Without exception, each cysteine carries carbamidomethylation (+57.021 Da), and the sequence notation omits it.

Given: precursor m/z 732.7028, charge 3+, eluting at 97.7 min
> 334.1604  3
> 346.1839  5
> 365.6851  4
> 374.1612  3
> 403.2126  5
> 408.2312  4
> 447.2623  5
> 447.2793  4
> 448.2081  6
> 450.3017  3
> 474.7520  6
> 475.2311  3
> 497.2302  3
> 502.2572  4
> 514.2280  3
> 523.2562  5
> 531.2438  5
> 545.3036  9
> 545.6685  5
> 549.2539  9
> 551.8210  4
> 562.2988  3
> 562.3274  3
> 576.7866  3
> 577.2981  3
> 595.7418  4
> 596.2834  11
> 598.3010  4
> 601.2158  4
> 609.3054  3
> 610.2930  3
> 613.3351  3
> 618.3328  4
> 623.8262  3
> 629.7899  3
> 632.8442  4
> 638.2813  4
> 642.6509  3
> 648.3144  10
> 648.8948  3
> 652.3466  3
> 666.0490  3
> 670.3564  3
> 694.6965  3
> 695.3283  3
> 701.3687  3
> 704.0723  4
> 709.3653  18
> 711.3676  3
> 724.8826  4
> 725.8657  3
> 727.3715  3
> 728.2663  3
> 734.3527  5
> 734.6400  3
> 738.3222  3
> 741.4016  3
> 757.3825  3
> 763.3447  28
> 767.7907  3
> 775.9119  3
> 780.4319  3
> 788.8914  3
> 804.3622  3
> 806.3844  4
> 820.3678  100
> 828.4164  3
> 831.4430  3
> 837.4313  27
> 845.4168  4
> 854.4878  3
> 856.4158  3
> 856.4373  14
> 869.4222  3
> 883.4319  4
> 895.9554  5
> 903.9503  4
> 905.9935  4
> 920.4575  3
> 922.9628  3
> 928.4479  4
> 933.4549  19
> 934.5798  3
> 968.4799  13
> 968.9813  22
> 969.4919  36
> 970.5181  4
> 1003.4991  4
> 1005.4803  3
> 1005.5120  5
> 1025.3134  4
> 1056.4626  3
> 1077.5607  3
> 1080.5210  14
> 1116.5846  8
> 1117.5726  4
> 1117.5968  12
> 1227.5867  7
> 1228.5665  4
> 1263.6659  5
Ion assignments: {"448.2081": "y4", "549.2539": "y5 +T", "648.3144": "y6 +V", "763.3447": "y7 +D", "820.3678": "y8 +G", "933.4549": "y9 +L", "1080.5210": "y10 +F", "1227.5867": "y11 +F", "788.8914": "y14(2+) +HVI", "837.4313": "y15(2+) +P", "968.4799": "y17(2+) +FD", "408.2312": "b3 +FLF", "523.2562": "b4 +D", "856.4373": "b7 +PHV", "1116.5846": "b9 +IF", "1263.6659": "b10 +F", "531.2438": "y5-18", "711.3676": "y13-18(2+)", "828.4164": "y15-18(2+)", "968.9813": "y17(2+) iso1"}
Match: FLFDPHVIFFLGDVTDEGK, 0.99
PTMs: none
Error: -3.3 ppm
Matched intensity: 47%
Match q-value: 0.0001
Order not shown by the fragments: F1-L2, H6-V7, D16-K19

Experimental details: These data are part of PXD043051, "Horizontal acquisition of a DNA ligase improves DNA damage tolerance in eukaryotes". Biological source: Adineta vaga. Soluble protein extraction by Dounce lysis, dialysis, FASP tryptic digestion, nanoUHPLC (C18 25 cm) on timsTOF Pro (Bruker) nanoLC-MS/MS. Sample details: material: whole animal soluble protein extract. Peptides were generated by digestion with trypsin. Which instrument? timsTOF Pro.